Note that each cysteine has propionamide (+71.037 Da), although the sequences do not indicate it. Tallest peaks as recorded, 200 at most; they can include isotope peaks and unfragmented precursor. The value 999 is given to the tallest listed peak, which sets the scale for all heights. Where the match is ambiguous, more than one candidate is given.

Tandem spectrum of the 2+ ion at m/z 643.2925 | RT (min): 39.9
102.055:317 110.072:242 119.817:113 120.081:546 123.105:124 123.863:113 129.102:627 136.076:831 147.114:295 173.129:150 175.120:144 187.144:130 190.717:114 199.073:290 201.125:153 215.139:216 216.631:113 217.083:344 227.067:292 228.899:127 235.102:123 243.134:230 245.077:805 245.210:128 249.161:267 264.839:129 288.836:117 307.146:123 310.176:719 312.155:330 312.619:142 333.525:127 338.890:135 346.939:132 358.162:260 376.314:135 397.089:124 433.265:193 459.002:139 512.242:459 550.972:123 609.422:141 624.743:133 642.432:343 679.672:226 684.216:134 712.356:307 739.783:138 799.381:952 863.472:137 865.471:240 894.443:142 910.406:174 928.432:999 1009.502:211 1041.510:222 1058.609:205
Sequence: EDIESSLSDYK, probability 99%
Mods: none
Molecular formula: C54H84N12O24
Error: -1.3 ppm
Bond coverage: 7 of 10
Observed mass: 1284.570 Da
Stretches of unproven order: E1-D2, S6-L7, S8-D9
Fragment annotation: 928.432 y8, 799.381 y7, 136.076 immonium Y, 245.077 b2, 310.176 y2, 129.102 y1-H2O, 512.242 y4, 217.083 a2, 102.055 a1, 712.356 y6, 147.114 y1, 227.067 b2-H2O, 358.162 b3, 243.134 int IE, 1041.510 y9, 215.139 int IE-CO, 910.406 y8-H2O, 201.125 int SL, 173.129 int SL-CO

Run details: This one is from Arabidopsis thaliana. Immunoprecipitation of MYC-tagged SMG7 from Arabidopsis tissues, with a wild-type control, to identify SMG7 interactors such as eIF4A. Each gel lane was cut into 30 bands analysed separately by LC-MS/MS. The protease here was trypsin. Acquired on LTQ Orbitrap Elite with HCD.